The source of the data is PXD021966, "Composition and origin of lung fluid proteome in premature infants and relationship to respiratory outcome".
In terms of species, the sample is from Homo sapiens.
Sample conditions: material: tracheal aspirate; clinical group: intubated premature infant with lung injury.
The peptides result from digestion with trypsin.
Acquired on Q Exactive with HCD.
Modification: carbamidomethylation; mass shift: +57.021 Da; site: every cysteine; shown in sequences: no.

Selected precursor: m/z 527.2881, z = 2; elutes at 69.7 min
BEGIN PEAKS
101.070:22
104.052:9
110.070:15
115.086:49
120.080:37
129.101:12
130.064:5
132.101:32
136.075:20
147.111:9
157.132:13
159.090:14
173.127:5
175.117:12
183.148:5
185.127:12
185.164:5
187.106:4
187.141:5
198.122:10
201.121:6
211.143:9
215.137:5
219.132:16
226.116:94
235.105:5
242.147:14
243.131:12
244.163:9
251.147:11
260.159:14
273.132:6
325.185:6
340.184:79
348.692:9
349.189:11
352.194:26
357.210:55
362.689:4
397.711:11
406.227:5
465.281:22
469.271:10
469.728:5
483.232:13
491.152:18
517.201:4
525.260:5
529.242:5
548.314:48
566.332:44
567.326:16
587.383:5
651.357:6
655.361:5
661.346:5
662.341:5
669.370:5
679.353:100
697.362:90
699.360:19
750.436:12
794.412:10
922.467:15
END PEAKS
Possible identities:
* TIHLTMPQL (very strong)
Theoretical neutral mass: 1052.5689 Da; Error: -6.8 ppm; Explained intensity: 66%; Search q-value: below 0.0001; From protein: Angiotensinogen (AGT, P01019); Location: 367-375; Organism: Homo sapiens; Observed mass: 1052.562 Da; Termini: one end was not made by the enzyme; Residues whose order the peaks leave open: T1-I2
Annotation: y1 (132.101); y2 (260.159); y3 (357.210); b2 (215.137); b3 (352.194); b4 (465.281); b5 (566.332); b6 (697.362); b6^2 (349.189); b7 (794.412); b7^2 (397.711); b8 (922.467); y2-18 (242.147); y2-17 (243.131); y3-17 (340.184); b5-18 (548.314); b6-18 (679.353); a2 (187.141); a6 (669.370); internal-PQ-28 (198.122); internal-PQ (226.116); internal-IH (251.147); internal-HLTM (483.232); Imm-Q (101.070); Imm-M (104.052); Imm-H (110.070)